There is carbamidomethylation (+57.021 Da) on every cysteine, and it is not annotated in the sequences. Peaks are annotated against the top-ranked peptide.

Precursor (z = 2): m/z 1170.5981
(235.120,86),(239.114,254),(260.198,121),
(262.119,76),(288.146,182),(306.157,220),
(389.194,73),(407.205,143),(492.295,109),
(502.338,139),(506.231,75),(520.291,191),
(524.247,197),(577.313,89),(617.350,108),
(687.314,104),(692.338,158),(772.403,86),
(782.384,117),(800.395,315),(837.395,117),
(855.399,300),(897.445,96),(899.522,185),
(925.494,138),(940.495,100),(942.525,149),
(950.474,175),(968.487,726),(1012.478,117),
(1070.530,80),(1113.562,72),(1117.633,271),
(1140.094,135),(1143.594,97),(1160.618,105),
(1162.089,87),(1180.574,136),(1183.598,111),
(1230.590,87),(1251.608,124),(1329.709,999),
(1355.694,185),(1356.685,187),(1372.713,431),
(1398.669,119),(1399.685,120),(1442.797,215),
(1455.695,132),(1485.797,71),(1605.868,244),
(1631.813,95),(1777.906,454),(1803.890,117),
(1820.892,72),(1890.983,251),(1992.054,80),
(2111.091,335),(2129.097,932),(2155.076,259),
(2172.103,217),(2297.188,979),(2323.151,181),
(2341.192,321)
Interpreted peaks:
260.198	y2 +IK
617.350	y5 +DLE
942.525	y8 +GPK[Carbamyl]
1160.618	y10 +AF
1372.713	y12 +PD
1485.797	y13 +L
1820.892	y16 +GDY
2172.103	y19 +HTL
306.157	b3 +APH
407.205	b4 +T
520.291	b5 +L
577.313	b6 +G
692.338	b7 +D
855.399	b8 +Y
968.487	b9 +L
1180.574	b11 +PD
1251.608	b12 +A
1398.669	b13 +F
1455.695	b14 +G
925.494	y8-17
1143.594	y10-17
1355.694	y12-17
1631.813	y14-17
1803.890	y16-17
2155.076	y19-17
288.146	b3-18
389.194	b4-18
837.395	b8-18
950.474	b9-18
492.295	a5
940.495	a9
1162.089	parent-17^2+
1356.685	y12-17 iso1
Ranked matches:
* APHTLGDYLPDAFGPK[Carbamyl]DLEIK (90%)
Mods: carbamylation on K16
Elemental formula: C107H162N26O33
Calculated mass: 2339.1798 Da
Matched intensity: 42%
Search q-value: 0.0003
Organism: Enterobacter cloacae

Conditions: In terms of species, the sample is from Enterobacter cloacae. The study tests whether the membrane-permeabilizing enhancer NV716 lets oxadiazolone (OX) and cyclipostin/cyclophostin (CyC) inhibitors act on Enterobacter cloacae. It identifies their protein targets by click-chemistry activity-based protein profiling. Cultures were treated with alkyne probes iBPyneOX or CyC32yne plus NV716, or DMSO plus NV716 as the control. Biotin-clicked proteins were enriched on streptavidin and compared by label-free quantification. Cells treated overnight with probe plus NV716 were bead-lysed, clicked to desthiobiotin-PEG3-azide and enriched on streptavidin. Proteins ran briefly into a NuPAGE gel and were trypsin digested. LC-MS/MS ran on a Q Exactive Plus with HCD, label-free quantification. Recorded for this sample: strain: ATCC 23355; material: cell lysate; extract: streptavidin enrichment of click-labelled proteins. Enzyme: trypsin. These spectra were measured on Q Exactive Plus. Processing: isotope clusters collapsed and converted to charge 1; other peaks left as measured.